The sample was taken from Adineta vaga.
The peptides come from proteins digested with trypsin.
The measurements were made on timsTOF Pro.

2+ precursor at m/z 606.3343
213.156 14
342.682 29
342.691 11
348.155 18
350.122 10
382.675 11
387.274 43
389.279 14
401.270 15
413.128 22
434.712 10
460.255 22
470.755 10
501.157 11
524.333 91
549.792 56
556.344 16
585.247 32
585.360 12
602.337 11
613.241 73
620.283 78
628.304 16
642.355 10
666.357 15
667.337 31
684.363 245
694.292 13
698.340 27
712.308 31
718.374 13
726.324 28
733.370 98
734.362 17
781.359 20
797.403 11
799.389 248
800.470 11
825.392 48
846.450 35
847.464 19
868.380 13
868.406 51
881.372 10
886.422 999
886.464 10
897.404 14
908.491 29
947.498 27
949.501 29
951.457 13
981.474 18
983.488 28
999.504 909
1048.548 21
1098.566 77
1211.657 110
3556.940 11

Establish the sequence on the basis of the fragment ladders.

For precursor m/z 606.3343 and charge 2+: neutral mass 1210.654 Da.

y series, C-terminal end first, starting from the mass of water plus a proton (19.018):
y(n) 387.274: +368.256 = an unassigned stretch
y(n) 524.333: +137.059 = H
y(n) 684.363: +160.030 = C(+57.02)
y(n) 799.389: +115.026 = D
y(n) 886.422: +87.033 = S
y(n) 999.504: +113.082 = L/I
y(n) 1098.566: +99.062 = V
Delta (MH+ - last y): 113.10 = L/I

b ladder, read from the N-terminal end, beginning with a proton (1.007):
b2 213.156: +212.149 = a gap consistent with L/I + V
b(n) 825.392: +612.236 = an unassigned stretch
Gap between the last b ion and the whole peptide (MH+, less water): 368.26 = an unassigned stretch

Result: LVLSDC[+57.0215]H[368.256 Da], incomplete where a mass is shown. Any L could be I.

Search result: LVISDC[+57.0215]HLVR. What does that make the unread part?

- LVR: calculated 368.254, observed 368.256
Peptide mass: 1210.649 Da (calculated).

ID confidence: 0.90
Alternative assignments: IVISDC[+57.0215]HLVR (prob. 0.10)
Fragment matches under the best match:
b2	213.156
y5^2	342.682
y3	387.274
y7-H2O^2	434.712
y4	524.333
y9^2	549.792
y5-NH3	667.337
y5	684.363
a7	797.403
y6	799.389
b7	825.392
y7-H2O	868.406
y7	886.422
y8	999.504
y9	1098.566
parent	1211.657